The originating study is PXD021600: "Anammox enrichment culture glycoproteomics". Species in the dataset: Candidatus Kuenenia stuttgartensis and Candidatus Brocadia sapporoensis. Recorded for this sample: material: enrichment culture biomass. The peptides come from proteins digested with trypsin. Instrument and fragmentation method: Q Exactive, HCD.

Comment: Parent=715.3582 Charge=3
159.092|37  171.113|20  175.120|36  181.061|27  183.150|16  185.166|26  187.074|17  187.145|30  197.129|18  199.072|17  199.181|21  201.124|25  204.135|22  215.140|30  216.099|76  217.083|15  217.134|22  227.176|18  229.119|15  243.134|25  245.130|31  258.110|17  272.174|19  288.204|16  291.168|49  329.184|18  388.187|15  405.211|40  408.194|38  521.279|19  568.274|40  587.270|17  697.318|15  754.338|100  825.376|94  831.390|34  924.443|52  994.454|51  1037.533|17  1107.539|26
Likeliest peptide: SQLEEPFYLLVAGEYNSGK
Probability correct: 0.99
Mods: none | Chemical formula: C98H146N22O32 | Monoisotopic mass: 2143.0474 Da | Error: +2.5 ppm | Share of listed intensity explained: 77% | From protein: Conserved hypopethical protein (KsCSTR_15790, Q1Q1P4) | Species: Kuenenia stuttgartiensis | Neutral mass: 2143.053 Da
Explained peaks: 171.113 = internal-VA | 187.074 = internal-GE | 199.072 = b2-17 | 199.181 = internal-LL-28 | 204.135 = y2 | 215.140 = internal-LE-28 | 216.099 = b2 | 217.134 = internal-PF-28 | 227.176 = internal-LL | 243.134 = internal-LE | 245.130 = internal-PF | 258.110 = internal-AGE | 291.168 = y3 | 329.184 = b3 | 388.187 = y4-17 | 405.211 = y4 | 408.194 = internal-PFY | 521.279 = internal-PFYL | 568.274 = y5 | 587.270 = b5 | 697.318 = y6 | 754.338 = y7 | 825.376 = y8 | 831.390 = b7 | 924.443 = y9 | 994.454 = b8 | 1037.533 = y10 | 1107.539 = b9